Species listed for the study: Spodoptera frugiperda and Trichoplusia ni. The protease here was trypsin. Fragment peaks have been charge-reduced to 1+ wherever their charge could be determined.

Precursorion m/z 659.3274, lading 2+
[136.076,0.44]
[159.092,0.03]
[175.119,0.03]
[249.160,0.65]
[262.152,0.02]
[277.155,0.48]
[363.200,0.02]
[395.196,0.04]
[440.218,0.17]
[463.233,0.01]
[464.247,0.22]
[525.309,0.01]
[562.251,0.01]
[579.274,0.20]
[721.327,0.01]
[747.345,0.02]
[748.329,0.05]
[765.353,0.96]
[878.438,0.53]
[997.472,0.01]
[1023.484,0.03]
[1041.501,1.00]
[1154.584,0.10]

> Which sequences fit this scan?
1. YLYIWDTTSR (0.99)

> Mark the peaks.
1041.501 y8 | 765.353 y6 | 249.160 a2 | 878.438 y7 | 277.155 b2 | 136.076 imm(Y) | 464.247 y4 | 579.274 y5 | 440.218 b3 | 1154.584 y9 | 748.329 y6-NH3 | 1023.484 y8-H2O | 175.119 y1 | 159.092 imm(W) | 363.200 y3 | 747.345 y6-H2O | 262.152 y2 | 562.251 y5-NH3 | 463.233 int. YIW